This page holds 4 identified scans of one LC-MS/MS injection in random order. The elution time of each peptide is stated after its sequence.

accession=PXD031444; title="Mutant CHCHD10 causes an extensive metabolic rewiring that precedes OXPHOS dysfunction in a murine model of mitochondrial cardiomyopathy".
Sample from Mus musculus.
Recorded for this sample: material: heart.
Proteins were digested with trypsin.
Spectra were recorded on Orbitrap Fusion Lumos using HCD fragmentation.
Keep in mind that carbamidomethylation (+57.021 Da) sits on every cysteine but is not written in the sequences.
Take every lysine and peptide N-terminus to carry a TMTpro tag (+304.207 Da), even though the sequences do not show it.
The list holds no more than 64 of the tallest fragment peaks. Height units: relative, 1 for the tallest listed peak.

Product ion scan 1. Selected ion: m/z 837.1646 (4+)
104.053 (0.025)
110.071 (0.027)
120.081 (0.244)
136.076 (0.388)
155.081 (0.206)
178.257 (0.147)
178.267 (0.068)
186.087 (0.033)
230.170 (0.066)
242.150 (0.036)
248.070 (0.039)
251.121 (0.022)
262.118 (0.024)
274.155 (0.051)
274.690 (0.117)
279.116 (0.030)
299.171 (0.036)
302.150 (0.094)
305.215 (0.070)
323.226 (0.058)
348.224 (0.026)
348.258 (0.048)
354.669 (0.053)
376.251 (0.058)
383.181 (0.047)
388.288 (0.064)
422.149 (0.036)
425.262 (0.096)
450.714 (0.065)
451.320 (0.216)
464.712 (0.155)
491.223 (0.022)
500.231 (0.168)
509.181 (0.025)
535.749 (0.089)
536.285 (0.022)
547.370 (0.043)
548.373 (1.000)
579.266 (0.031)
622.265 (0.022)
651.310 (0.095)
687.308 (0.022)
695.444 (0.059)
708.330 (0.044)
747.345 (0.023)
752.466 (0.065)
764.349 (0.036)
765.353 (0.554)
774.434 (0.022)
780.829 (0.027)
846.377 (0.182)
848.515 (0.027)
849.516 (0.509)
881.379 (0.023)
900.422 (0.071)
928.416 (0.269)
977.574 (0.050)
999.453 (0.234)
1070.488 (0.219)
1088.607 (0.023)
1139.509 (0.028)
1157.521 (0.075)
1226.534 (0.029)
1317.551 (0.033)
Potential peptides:
  ACDGGYAASCFNLSAMFLQGAPGFPK (prob. 0.99)
Assignments: 104.053 imm(M); 120.081 imm(F); 136.076 imm(Y); 155.081 int PG; 186.087 int QG; 242.150 int LQ; 248.070 int SC; 251.121 int MF-CO; 262.118 int FN; 274.690 y2^2; 279.116 int MF; 299.171 int LQG; 302.150 int PGF; 305.215 cleaved tag; 348.224 y3^2; 348.258 a1; 376.251 b1; 422.149 int CFN; 425.262 y5^2; 451.320 y1; 509.181 int SCFN; 536.285 b2; 548.373 y2; 651.310 b3; 695.444 y3; 708.330 b4; 747.345 b5-H2O; 752.466 y4; 765.353 b5; 849.516 y5; 900.422 a6; 928.416 b6; 977.574 y7; 999.453 b7; 1070.488 b8; 1088.607 y8-NH3; 1139.509 b9-H2O; 1157.521 b9; 1317.551 b10
tR = 112.3 min

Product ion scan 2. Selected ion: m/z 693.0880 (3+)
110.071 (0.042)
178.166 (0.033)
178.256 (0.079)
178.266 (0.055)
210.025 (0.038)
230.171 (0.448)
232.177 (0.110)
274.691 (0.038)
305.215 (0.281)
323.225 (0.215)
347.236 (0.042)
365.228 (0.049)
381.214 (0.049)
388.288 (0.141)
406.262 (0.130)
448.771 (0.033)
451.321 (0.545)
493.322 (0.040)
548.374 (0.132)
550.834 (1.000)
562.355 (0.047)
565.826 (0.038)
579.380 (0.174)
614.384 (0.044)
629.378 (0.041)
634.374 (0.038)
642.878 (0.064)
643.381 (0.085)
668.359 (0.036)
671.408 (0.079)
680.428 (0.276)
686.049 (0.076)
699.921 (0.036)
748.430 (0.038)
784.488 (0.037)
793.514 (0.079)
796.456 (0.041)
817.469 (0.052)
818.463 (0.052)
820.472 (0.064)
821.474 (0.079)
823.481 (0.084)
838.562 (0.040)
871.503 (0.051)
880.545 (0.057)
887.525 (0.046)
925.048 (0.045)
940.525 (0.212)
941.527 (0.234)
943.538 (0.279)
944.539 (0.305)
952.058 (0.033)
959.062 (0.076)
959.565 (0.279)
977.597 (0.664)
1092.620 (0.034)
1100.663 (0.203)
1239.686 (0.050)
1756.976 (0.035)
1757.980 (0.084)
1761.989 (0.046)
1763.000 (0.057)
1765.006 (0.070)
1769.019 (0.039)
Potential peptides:
  TKFDPSLTQK (prob. 0.99)
Assignments: 305.215 cleaved tag; 406.262 b1; 451.321 y1; 493.322 b3^2; 550.834 b4^2; 562.355 y2-NH3; 579.380 y2; 642.878 b6^2; 643.381 b6^2 13C; 680.428 y3; 793.514 y4; 838.562 b2; 880.545 y5; 977.597 y6; 1092.620 y7; 1100.663 b4; 1239.686 y8
tR = 48.9 min

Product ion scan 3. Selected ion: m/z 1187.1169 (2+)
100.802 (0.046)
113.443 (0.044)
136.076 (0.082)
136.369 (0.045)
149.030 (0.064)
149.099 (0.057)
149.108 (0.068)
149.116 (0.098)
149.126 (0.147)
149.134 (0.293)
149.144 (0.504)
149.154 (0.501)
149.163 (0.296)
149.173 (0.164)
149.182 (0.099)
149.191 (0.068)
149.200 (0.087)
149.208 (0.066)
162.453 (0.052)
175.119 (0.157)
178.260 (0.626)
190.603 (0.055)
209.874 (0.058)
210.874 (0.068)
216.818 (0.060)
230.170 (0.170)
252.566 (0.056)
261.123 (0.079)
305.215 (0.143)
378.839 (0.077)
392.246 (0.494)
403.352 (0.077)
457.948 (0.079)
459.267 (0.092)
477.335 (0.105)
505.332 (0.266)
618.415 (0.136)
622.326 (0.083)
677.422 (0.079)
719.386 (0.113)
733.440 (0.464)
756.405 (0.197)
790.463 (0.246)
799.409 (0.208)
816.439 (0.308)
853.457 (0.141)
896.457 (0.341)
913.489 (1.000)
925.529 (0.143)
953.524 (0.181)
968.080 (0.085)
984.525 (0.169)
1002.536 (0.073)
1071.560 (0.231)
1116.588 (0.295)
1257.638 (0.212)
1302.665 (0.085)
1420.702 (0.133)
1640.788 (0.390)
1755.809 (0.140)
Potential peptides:
  SLLDGYYWSAPPPYLGNR (prob. 0.99)
Assignments: 136.076 imm(Y); 175.119 y1; 261.123 int PY; 305.215 cleaved tag; 392.246 b1; 459.267 y4; 477.335 a2; 505.332 b2; 618.415 b3; 622.326 y5; 719.386 y6; 733.440 b4; 790.463 b5; 799.409 y7-NH3; 816.439 y7; 896.457 y8-NH3; 913.489 y8; 925.529 a6; 953.524 b6; 984.525 y9; 1071.560 y10; 1116.588 b7; 1257.638 y11; 1302.665 b8; 1420.702 y12; 1640.788 y14; 1755.809 y15
tR = 91.9 min

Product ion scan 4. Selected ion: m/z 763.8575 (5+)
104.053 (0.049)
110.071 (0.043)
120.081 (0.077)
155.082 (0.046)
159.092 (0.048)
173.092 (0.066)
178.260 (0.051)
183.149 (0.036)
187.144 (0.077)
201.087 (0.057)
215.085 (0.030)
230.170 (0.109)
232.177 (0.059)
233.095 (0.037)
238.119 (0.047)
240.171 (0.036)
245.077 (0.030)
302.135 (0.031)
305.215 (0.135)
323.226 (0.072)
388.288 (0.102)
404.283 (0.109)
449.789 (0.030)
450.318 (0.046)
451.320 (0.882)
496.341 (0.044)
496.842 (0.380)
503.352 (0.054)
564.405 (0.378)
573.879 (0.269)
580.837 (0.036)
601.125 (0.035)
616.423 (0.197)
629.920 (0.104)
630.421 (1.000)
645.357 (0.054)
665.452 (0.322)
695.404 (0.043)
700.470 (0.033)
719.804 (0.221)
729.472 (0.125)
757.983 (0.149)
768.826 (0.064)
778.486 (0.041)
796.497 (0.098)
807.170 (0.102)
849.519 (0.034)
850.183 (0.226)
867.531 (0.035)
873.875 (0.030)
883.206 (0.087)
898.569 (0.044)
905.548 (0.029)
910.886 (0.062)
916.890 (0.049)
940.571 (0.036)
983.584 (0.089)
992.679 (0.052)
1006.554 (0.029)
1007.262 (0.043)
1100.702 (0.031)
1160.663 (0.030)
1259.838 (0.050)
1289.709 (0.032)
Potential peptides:
  VVGKPGIPTGPIKFDEVTAEAMTLK (prob. 0.99)
Assignments: 104.053 imm(M); 120.081 imm(F); 155.082 int PG; 173.092 int TA; 201.087 int AE; 215.085 int MT-H2O; 233.095 int MT; 245.077 int DE; 302.135 int TAE; 305.215 cleaved tag; 404.283 b1; 451.320 y1; 496.842 b4^2; 503.352 b2; 564.405 y2; 573.879 b6^2; 630.421 b7^2; 665.452 y3; 695.404 int KFD; 700.470 int KPGI; 719.804 b13^3; 729.472 b9^2; 757.983 b10^2; 768.826 b14^3; 778.486 y4-H2O; 796.497 y4; 807.170 b15^3; 849.519 y5-H2O; 850.183 b16^3; 867.531 y5; 883.206 b17^3; 898.569 int PTGPIK; 905.548 int PIKFD; 916.890 b18^3; 940.571 b19^3; 983.584 b20^3; 992.679 b4; 1007.262 b21^3; 1259.838 b7
tR = 92.4 min